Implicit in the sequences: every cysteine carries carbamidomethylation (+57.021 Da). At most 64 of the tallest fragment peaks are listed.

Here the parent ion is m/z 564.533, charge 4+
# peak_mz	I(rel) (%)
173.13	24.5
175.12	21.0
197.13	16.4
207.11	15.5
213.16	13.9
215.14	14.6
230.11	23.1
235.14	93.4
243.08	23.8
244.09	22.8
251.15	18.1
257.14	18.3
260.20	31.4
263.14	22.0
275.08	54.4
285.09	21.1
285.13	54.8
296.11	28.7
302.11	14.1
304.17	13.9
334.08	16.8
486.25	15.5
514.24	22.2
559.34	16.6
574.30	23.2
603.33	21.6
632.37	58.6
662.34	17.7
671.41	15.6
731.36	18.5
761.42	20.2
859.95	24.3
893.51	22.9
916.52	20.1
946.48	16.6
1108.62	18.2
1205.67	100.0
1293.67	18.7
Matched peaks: 260.20 [y2 +LK] | 632.37 [y5 +IQM] | 761.42 [y6 +E] | 1108.62 [y9 +PHI] | 1205.67 [y10 +P] | 603.33 [y10^2+] | 859.95 [y14^2+] | 275.08 [b2 +NC] | 514.24 [int TQFH] | 574.30 [int PPHIE]
Candidates: {"NCYVTQFHPPHIEIQMLK": 0.90}
Chemical formula: C102H155N27O27S2
Theoretical neutral mass: 2254.1027 Da
Cleavages seen: 7 of 17
Measured neutral mass: 2254.103 Da
Cleavage: one end was not made by the enzyme

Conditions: Protease: trypsin. The measurements were made on Q Exactive Plus.